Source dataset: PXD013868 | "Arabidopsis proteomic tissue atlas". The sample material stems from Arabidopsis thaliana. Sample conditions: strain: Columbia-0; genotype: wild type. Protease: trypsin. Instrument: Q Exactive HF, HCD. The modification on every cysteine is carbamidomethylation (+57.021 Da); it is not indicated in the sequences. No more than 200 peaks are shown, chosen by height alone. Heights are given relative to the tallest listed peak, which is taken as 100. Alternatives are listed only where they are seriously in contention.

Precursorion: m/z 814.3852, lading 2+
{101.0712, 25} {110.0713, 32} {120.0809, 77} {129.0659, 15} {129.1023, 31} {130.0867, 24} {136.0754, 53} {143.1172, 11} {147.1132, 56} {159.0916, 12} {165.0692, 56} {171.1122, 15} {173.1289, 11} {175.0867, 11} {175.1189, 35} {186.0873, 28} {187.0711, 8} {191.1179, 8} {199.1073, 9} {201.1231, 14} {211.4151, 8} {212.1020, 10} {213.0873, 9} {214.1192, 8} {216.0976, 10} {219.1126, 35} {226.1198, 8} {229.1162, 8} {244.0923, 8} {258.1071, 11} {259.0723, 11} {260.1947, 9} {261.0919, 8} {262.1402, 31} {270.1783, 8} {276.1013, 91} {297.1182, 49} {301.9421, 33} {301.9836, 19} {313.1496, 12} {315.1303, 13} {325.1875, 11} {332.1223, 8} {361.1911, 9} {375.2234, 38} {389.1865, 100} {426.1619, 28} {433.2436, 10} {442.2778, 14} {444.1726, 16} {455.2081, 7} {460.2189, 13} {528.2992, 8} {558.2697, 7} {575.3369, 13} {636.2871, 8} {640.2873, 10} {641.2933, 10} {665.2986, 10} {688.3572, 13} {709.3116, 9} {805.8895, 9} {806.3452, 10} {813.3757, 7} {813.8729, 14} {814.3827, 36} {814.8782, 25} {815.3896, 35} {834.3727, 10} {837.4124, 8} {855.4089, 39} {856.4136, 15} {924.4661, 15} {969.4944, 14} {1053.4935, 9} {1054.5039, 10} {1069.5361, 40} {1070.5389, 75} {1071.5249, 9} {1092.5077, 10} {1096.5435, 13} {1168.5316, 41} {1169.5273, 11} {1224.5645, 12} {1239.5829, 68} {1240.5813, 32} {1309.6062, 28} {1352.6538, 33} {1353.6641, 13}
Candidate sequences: {"M(ox)QLADESFDTVLDK": 0.90}
Modifications: oxidation on M1
Chemical formula: C69H110N16O27S
Share of listed intensity explained: 43%
Bond coverage: 9 of 13
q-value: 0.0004
Identified fragments:
| m/z | ion |
|---|---|
| 147.1132 | y1 |
| 262.1402 | y2 |
| 375.2234 | y3 |
| 575.3369 | y5 |
| 924.4661 | y8 |
| 1053.4935 | y9 |
| 1168.5316 | y10 |
| 1239.5829 | y11 |
| 1352.6538 | y12 |
| 276.1013 | b2 |
| 389.1865 | b3 |
| 460.2189 | b4 |
| 129.1023 | y1-H2O |
| 130.0867 | y1-NH3 |
| 212.1020 | b2-CH4SO |
| 259.0723 | b2-NH3 |
| 325.1875 | b3-CH4SO |
| 361.1911 | a3 |
| 814.3827 | prec++ |
| 101.0712 | immonium Q |
| 120.0809 | immonium F |
| 814.8782 | prec++ 13C |
| 1054.5039 | y9 13C |
| 1169.5273 | y10 13C |
| 1240.5813 | y11 13C |
| 1353.6641 | y12 13C |